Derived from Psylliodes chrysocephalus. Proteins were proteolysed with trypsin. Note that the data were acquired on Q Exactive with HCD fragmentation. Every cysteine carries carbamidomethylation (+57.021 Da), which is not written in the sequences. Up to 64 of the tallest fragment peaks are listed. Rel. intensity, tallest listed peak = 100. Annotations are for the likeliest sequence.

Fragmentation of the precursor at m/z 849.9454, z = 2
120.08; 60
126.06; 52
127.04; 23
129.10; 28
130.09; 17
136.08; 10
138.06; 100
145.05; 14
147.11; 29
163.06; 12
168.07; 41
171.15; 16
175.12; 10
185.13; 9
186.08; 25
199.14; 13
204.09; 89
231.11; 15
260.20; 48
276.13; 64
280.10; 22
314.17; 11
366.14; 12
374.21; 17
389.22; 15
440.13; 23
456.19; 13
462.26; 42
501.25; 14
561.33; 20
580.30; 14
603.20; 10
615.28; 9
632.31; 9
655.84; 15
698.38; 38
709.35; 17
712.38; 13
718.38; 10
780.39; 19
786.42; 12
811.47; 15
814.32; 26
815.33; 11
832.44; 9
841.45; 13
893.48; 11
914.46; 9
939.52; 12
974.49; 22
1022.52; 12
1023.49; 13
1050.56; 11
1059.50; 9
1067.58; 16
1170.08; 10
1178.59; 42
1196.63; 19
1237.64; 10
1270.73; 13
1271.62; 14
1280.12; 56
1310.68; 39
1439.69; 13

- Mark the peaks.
  147.11	y1 +K
260.20	y2 +I
462.26	y4 +SD
561.33	y5 +V
698.38	y6 +H
811.47	y7 +I
939.52	y8 +Q
1067.58	y9 +Q
1196.63	y10 +E
1310.68	y11 +N
655.84	y11^2
712.38	y12^2 +L
276.13	b3 +GAF
389.22	b4 +L
632.31	b6 +NE
1237.64	b11
1439.69	b13 +SD
129.10	y1-H2O
130.09	y1-NH3
1050.56	y9-NH3
615.28	b6-NH3
120.08	immonium F

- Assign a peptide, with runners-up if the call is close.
  * GAFLNEQQIHVSDIK (prob. 99%)

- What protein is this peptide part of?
  Inositol-1-monophosphatase (PSYICH_LOCUS8652, A0A9P0CXH8), residues 142 to 156.

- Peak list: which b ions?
  b3, b4, b6, b11 and b13.

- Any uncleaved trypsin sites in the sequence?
  Zero missed sites.

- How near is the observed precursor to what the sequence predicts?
  The theoretical m/z is 849.9441, which gives an error of +1.5 ppm.